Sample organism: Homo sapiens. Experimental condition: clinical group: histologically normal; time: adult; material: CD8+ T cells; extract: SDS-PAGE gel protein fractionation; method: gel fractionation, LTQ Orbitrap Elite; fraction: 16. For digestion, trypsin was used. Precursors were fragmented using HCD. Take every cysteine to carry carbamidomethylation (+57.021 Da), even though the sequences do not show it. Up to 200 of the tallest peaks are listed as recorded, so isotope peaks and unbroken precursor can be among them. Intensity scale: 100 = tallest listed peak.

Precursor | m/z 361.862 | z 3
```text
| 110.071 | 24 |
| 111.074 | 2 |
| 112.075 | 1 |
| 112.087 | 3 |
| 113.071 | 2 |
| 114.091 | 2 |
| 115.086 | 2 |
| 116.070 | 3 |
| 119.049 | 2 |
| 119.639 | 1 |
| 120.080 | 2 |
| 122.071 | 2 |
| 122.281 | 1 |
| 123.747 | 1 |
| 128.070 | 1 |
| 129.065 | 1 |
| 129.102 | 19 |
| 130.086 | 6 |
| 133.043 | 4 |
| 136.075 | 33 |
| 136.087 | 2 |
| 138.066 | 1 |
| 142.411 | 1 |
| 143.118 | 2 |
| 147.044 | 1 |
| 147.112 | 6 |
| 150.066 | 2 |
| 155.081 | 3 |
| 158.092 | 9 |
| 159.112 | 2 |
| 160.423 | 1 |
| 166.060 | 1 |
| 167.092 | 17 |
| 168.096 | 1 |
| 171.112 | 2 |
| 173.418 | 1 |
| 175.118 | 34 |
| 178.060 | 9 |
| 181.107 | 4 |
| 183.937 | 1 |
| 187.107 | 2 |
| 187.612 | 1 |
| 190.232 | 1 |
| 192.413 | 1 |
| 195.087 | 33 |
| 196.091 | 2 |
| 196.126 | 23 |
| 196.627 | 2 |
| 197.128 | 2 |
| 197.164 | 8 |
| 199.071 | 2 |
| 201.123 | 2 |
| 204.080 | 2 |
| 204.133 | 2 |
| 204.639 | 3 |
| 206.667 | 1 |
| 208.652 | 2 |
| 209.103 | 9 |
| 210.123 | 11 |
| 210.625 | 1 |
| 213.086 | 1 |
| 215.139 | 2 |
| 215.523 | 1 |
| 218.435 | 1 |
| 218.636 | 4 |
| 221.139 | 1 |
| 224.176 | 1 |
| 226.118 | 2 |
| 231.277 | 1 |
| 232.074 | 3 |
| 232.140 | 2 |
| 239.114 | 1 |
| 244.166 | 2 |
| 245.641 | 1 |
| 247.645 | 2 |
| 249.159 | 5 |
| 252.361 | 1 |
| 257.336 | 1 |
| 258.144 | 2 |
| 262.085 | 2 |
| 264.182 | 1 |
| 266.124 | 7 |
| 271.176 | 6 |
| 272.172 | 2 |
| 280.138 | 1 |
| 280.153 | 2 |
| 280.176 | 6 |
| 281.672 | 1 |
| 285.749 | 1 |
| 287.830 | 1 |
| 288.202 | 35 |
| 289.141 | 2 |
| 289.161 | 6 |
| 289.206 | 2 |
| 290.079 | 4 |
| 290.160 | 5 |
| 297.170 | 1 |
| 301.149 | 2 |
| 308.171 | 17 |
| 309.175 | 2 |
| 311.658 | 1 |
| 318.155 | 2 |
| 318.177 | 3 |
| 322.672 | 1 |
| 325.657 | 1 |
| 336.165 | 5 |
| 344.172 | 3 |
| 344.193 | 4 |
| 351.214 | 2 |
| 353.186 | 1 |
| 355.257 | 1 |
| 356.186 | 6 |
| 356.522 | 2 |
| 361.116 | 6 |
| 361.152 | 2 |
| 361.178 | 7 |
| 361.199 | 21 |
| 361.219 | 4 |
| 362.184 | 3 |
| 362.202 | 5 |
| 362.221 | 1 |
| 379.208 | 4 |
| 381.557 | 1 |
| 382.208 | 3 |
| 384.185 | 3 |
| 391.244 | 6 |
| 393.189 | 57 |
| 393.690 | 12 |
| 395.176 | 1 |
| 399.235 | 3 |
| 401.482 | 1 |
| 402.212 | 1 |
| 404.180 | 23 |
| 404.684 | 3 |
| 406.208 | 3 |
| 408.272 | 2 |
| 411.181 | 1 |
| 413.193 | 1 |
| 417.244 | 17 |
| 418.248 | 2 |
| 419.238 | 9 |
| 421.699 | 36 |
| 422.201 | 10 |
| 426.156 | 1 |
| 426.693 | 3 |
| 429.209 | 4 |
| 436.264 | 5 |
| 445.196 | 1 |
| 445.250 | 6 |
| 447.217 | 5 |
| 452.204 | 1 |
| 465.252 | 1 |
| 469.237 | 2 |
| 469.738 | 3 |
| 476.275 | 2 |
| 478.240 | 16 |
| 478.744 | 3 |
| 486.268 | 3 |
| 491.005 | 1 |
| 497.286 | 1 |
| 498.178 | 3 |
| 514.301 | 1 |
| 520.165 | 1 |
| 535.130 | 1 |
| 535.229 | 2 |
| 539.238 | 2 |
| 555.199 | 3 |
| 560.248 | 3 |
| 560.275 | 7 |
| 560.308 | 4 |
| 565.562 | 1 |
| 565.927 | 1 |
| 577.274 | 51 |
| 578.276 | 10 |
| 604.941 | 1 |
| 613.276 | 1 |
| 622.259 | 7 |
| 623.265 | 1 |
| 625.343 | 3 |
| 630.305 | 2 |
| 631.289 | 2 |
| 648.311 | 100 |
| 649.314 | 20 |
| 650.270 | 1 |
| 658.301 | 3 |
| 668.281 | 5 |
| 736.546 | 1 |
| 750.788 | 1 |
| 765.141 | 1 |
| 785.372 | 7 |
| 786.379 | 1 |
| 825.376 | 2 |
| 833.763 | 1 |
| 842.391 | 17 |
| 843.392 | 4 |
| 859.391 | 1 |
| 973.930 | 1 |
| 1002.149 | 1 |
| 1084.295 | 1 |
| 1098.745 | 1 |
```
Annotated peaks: [(175.118, "y1 +R"), (288.202, "y2 +L"), (417.244, "y3 +E"), (577.274, "y4 +C"), (289.141, "y4 2+"), (648.311, "y5 +A"), (785.372, "y6 +H"), (393.189, "y6 2+"), (842.391, "y7 +G"), (421.699, "y7 2+"), (478.240, "y8 2+ +I"), (436.264, "b4"), (218.636, "b4 2+"), (158.092, "y1-NH3"), (271.176, "y2-NH3"), (399.235, "y3-H2O"), (560.248, "y4-NH3"), (280.138, "y4-H2O 2+"), (630.305, "y5-H2O"), (631.289, "y5-NH3"), (384.185, "y6-H2O 2+"), (469.237, "y8-H2O 2+"), (224.176, "b2-H2O"), (419.238, "b4-NH3"), (210.123, "b4-NH3 2+"), (245.641, "b5-NH3 2+"), (325.657, "b6-NH3 2+"), (408.272, "a4"), (356.186, "precursor-NH3 3+"), (143.118, "IG-CO internal"), (167.092, "GH-CO internal"), (171.112, "IG internal"), (181.107, "HA-CO internal"), (195.087, "GH internal"), (204.080, "AC-CO internal"), (209.103, "HA internal"), (232.074, "AC internal"), (262.085, "CE-CO internal"), (266.124, "GHA internal"), (290.079, "CE internal"), (308.171, "IGH internal"), (361.116, "ACE internal"), (379.208, "IGHA internal"), (426.156, "GHAC internal"), (498.178, "HACE internal"), (110.071, "imm(H)"), (112.087, "imm(R-NH3)"), (133.043, "imm(C(cam))"), (111.074, "imm(H) iso1"), (168.096, "GH-CO internal iso1"), (196.091, "GH internal iso1"), (210.625, "b4-NH3 2+ iso1"), (289.206, "y2 iso1"), (309.175, "IGH internal iso1"), (356.522, "precursor-NH3 3+ iso1"), (393.690, "y6 2+ iso1"), (418.248, "y3 iso1"), (422.201, "y7 2+ iso1"), (478.744, "y8 2+ iso1"), (578.276, "y4 iso1"), (649.314, "y5 iso1"), (786.379, "y6 iso1"), (843.392, "y7 iso1")]
Top hit: KIGHACELR
Reliability: 99%
Modified residues: only the fixed ones; Elemental formula: C45H78N16O13S; Calculated monoisotopic mass: 1082.5655 Da; Protein: Serine/threonine-protein kinase 17B (STK17B, O94768); Protein positions: 185-193; Organism: Homo sapiens; Neutral mass: 1082.564 Da